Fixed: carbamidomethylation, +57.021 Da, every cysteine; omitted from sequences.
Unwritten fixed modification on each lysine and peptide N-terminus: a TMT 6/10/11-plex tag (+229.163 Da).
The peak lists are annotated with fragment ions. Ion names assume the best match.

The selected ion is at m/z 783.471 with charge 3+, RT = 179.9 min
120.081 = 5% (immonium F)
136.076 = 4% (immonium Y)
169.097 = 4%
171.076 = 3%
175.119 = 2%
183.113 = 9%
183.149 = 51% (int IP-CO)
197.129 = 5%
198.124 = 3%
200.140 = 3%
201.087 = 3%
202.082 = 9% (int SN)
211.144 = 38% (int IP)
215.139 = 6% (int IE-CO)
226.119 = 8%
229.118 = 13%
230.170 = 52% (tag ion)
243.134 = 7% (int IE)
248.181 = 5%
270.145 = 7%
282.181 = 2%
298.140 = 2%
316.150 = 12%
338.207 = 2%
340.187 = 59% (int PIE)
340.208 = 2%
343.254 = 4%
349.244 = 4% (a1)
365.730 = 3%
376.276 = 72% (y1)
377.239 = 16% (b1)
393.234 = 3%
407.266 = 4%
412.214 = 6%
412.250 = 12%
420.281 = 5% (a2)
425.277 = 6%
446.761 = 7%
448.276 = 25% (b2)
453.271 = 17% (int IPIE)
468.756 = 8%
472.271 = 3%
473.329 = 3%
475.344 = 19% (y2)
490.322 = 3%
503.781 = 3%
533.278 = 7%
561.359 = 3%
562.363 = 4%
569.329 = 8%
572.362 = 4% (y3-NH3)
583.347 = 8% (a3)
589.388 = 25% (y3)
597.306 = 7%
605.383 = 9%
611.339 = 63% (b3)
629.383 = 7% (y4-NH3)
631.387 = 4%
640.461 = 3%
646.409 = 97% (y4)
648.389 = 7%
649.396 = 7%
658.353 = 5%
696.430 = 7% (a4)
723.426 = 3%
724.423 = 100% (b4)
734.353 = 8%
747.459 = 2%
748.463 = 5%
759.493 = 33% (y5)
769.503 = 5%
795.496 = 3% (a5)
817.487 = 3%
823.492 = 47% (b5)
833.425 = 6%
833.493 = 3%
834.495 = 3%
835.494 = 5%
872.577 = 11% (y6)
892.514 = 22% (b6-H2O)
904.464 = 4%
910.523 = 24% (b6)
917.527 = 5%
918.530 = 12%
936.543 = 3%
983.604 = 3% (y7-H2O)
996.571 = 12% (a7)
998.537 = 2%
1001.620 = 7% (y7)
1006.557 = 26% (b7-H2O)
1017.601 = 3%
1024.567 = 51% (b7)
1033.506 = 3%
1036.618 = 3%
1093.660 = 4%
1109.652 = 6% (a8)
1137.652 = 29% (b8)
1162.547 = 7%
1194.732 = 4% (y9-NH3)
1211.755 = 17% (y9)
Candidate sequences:
  FAYLVSNIPIELLGNVK - 0.99
Matched intensity: 77%; Cleavages seen: 15 of 16; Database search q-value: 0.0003; Neutral mass: 2347.391 Da; Order not shown by the fragments: P9-I10

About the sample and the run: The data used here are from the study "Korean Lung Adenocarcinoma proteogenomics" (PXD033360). The sample analysed here came from Homo sapiens. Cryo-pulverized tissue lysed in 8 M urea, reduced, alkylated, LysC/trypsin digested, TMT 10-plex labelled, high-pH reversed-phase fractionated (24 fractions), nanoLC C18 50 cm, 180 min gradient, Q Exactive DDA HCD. Conditions of this sample: material: lung tissue; clinical group: never-smoker lung adenocarcinoma without EGFR or ALK alteration; extract: tryptic peptides, high-pH reversed-phase fraction, global proteome; fraction: 6. Proteolytic enzyme: trypsin. The instrument in this experiment was Q Exactive; ions were fragmented by HCD.